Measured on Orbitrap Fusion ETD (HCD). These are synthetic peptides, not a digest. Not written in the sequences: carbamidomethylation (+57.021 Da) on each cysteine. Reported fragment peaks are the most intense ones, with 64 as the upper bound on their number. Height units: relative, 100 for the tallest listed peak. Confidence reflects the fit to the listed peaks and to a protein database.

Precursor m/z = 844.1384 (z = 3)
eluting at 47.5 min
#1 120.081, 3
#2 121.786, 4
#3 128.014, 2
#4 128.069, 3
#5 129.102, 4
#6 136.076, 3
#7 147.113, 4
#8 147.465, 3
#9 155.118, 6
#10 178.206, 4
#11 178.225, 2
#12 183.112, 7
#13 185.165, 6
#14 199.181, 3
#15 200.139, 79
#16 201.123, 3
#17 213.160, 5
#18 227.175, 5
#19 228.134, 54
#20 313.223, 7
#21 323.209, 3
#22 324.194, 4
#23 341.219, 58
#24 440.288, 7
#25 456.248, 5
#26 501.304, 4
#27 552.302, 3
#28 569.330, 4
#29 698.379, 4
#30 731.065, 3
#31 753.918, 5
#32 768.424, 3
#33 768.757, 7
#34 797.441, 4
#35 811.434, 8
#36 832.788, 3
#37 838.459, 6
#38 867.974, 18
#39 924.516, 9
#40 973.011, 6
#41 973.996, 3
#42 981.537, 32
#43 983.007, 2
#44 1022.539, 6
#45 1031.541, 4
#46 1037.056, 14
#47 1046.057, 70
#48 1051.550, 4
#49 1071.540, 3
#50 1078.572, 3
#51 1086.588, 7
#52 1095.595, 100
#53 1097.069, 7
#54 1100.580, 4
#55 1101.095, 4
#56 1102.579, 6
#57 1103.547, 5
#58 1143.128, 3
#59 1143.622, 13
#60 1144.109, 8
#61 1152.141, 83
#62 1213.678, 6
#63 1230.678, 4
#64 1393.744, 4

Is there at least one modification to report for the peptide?
No.

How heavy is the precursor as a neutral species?
Result 2529.393 Da; calc: (m/z − 1.00728) × 3.

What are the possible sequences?
NLLVENIIDIYKQESTRPEKK, confident

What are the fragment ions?
y(1) 147.11 | y(4) 501.30 | y(9) 1102.58 | y(10) 1230.68 | y(11) 1393.74 | y(12)(2+) 753.92 | y(13)(2+) 811.43 | y(14)(2+) 867.97 | y(15)(2+) 924.52 | y(16)(2+) 981.54 | y(17)(2+) 1046.06 | y(18)(2+) 1095.60 | y(19)(2+) 1152.14 | y(19)(3+) 768.42 | b(2) 228.13 | b(3) 341.22 | b(4) 440.29 | b(5) 569.33 | y(1)-H2O 129.10 | y(17)-H2O(2+) 1037.06 | y(18)-H2O(2+) 1086.59 | y(19)-H2O(2+) 1143.13 | y(19)-NH3(2+) 1143.62 | b(3)-H2O 323.21 | b(3)-NH3 324.19 | b(5)-NH3 552.30 | a(2) 200.14 | a(3) 313.22 | prec-NH3(3+) 838.46 | int. LV-CO 185.17 | int. LL-CO 199.18 | int. LV 213.16 | int. LL 227.18 | int. LVEN 456.25 | immonium Y 136.08 | y(19)(3+) M+1 768.76 | y(19)-NH3(2+) M+1 1144.11